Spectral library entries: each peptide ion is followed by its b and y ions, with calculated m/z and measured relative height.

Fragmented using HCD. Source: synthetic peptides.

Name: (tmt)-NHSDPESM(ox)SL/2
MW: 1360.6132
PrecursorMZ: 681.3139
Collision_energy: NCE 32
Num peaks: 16
132.102 2 y1
219.134 9 y2
344.213 6 b1
366.169 11 y3
390.696 6 b5++
453.201 7 y4
455.217 28 b6++
481.272 11 b2
498.733 44 b7++
568.304 10 b3
572.251 25 b8++
615.767 13 b9++
679.297 20 y6
683.331 100 b4
909.426 38 b6
996.458 8 b7

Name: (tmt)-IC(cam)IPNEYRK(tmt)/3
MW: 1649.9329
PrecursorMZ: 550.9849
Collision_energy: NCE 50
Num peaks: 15
266.692 2 y2++
343.254 62 b1
348.224 6 y3++
376.276 49 y1
503.285 100 b2
518.293 4 y6++
532.377 2 y2
616.369 22 b3
695.440 5 y3
824.483 1 y4
827.465 4 b5
938.526 2 y5
956.507 1 b6
1035.578 12 y6
1308.693 2 y8

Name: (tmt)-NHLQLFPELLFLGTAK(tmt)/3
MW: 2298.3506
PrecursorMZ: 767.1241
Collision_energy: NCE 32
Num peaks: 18
241.140 3 b2++
297.682 7 b3++
344.213 5 b1
361.711 100 b4++
376.276 28 y1
418.253 94 b5++
447.313 22 y2
481.272 22 b2
491.787 43 b6++
540.314 5 b7++
548.361 19 y3
594.356 25 b3
604.835 43 b8++
605.382 74 y4
661.377 13 b9++
717.919 2 b10++
718.466 29 y5
722.415 30 b4

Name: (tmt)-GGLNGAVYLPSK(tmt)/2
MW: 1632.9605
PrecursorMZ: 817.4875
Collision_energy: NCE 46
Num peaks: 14
287.192 25 b1
344.213 48 b2
376.276 39 y1
457.297 31 b3
463.308 17 y2
532.321 4 y8++
560.361 53 y3
571.340 41 b4
628.362 72 b5
673.445 8 y4
674.395 1 y11++
699.399 100 b6
798.467 40 b7
961.530 11 b8

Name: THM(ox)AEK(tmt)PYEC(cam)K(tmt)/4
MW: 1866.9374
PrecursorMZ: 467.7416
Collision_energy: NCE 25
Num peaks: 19
239.114 10 b2
268.657 14 y2++
293.618 2 b5++
333.178 4 y3++
347.518 9 b7+++
376.276 32 y1
386.149 4 b3
401.872 2 b8+++
444.887 6 b9+++
463.236 28 y5++
472.247 100 b6++
520.773 7 b7++
536.306 53 y2
586.229 2 b5
602.305 22 b8++
665.349 20 y3
666.826 16 b9++
706.386 2 y7++
828.412 3 y4

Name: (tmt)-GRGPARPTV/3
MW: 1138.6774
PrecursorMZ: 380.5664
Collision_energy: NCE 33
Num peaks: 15
118.086 50 y1
219.134 23 y2
222.150 100 b2++
250.661 41 b3++
287.192 27 b1
316.187 45 y3
320.692 36 y6++
334.706 59 b5++
349.203 5 y7++
412.756 23 b6++
472.288 23 y4
543.325 77 y5
640.378 59 y6
668.404 5 b5
697.399 64 y7

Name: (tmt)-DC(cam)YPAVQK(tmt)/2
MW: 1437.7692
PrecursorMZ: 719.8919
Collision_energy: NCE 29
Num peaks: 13
345.197 28 b1
376.276 26 y1
504.334 37 y2
505.228 24 b2
603.403 10 y3
668.291 78 b3
765.344 6 b4
771.493 100 y5
836.381 11 b5
934.556 20 y6
935.449 32 b6
1063.508 19 b7
1094.587 31 y7

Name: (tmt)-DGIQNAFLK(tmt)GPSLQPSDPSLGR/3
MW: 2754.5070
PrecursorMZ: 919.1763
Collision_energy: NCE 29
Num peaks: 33
175.119 3 y1
232.140 1 y2
345.197 6 b1
402.219 3 b2
515.303 5 b3
529.309 100 y5
643.361 4 b4
723.429 16 b9++
751.940 8 b10++
757.404 4 b5
800.467 2 b11++
828.421 15 y8
834.468 4 y14++
843.983 4 b12++
891.010 2 y15++
900.525 7 b13++
956.480 2 y9
964.544 23 y16++
975.510 6 b7
1000.062 1 y17++
1056.596 1 b16++
1057.084 2 y18++
1069.564 2 y10
1088.594 4 b8
1114.110 58 b17++
1121.113 2 y19++
1206.166 3 y21++
1253.648 4 y12
1291.205 2 b21++
1310.670 8 y13
1445.852 3 b9
1502.873 1 b10
1667.928 1 y14

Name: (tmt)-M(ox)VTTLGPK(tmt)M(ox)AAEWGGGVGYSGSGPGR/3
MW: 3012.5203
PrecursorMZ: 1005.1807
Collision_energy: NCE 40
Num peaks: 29
175.119 36 y1
232.140 3 y2
309.154 2 y7++
329.193 22 y3
377.206 36 b1
386.215 33 y4
473.247 12 y5
476.274 9 b2
530.268 28 y6
577.322 8 b3
617.300 29 y7
651.896 9 b8++
678.369 17 b4
780.363 15 y8
791.453 10 b5
837.385 49 y9
848.475 10 b6
936.453 13 y10
993.475 22 y11
1039.544 4 b16++
1050.496 35 y12
1107.518 100 y13
1112.044 3 y21++
1168.586 5 y22++
1293.597 90 y14
1343.174 4 b23++
1422.640 34 y15
1493.677 32 y16
1564.714 30 y17

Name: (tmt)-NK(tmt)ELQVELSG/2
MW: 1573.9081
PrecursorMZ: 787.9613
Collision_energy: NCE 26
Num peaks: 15
163.071 2 y2
276.155 2 y3
344.213 1 b1
405.198 1 y4
504.266 1 y5
536.332 16 b5++
585.866 28 b6++
650.387 85 b7++
706.929 100 b8++
750.445 51 b9++
830.514 1 b3
943.598 2 b4
1071.656 2 b5
1170.725 2 b6
1299.767 1 b7

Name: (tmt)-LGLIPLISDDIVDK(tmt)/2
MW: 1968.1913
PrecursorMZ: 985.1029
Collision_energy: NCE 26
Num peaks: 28
343.254 9 b1
376.276 37 y1
400.276 3 b2
491.303 6 y2
513.360 25 b3
590.371 4 y3
626.444 100 b4
672.385 3 y10++
703.455 12 y4
723.497 1 b5
728.927 2 y11++
818.482 10 y5
836.581 5 b6
933.509 2 y6
949.665 9 b7
1020.541 11 y7
1036.697 1 b8
1133.625 4 y8
1151.724 6 b9
1246.709 1 y9
1266.751 7 b10
1343.762 66 y10
1379.835 2 b11
1456.846 6 y11
1478.903 3 b12
1569.930 1 y12
1593.930 12 b13
1626.952 4 y13

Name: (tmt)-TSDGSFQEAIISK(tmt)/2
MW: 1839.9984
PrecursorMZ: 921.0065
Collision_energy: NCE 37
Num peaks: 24
331.218 29 b1
376.276 46 y1
418.250 14 b2
463.308 86 y2
533.277 100 b3
576.392 60 y3
590.298 14 b4
677.330 31 b5
689.476 23 y4
760.513 26 y5
824.399 21 b6
889.556 14 y6
952.457 22 b7
1017.614 8 y7
1081.500 35 b8
1152.537 43 b9
1164.683 5 y8
1251.715 2 y9
1265.621 25 b10
1308.736 15 y10
1378.705 11 b11
1423.763 2 y11
1465.737 3 b12
1510.795 4 y12